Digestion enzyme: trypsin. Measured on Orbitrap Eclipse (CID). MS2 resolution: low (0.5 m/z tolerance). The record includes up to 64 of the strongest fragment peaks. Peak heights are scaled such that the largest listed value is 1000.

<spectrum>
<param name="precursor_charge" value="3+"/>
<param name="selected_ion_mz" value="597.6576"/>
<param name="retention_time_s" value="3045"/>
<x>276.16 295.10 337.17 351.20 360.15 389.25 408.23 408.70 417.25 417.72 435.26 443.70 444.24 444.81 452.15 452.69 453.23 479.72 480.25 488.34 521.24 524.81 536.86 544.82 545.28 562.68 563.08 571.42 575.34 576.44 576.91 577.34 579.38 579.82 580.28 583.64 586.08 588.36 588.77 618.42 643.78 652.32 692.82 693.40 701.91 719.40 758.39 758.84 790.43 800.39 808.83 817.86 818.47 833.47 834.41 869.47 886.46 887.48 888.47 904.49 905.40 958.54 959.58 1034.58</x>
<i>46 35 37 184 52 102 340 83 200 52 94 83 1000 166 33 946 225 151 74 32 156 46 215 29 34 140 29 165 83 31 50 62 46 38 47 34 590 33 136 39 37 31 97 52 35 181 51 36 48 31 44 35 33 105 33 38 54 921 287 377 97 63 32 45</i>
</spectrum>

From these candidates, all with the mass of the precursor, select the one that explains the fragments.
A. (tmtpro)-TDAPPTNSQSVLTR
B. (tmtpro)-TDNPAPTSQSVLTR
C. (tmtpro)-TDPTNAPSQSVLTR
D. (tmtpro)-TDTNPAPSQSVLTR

The answer is C, (tmtpro)-TDPTNAPSQSVLTR.

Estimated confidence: confident
Matched peaks:
y2: 276.16
y3: 389.25
b5^2: 417.25
y8-H2O^2: 435.26
y8^2: 444.24
b6^2: 452.69
y9^2: 479.72
y4: 488.34
b2: 521.24
y10^2: 536.86
b8^2: 544.82
y5: 575.34
y5 iso1: 576.44
b3: 618.42
b10^2: 652.32
b11-H2O^2: 692.82
b11^2: 701.91
b4: 719.40
b12^2: 758.39
y7: 790.43
b5: 833.47
b5 iso1: 834.41
y8-H2O: 869.47
b6-H2O: 886.46
y8: 887.48
y8 iso1: 888.47
b6: 904.49
b6 iso1: 905.40
y9: 958.54
y9 iso1: 959.58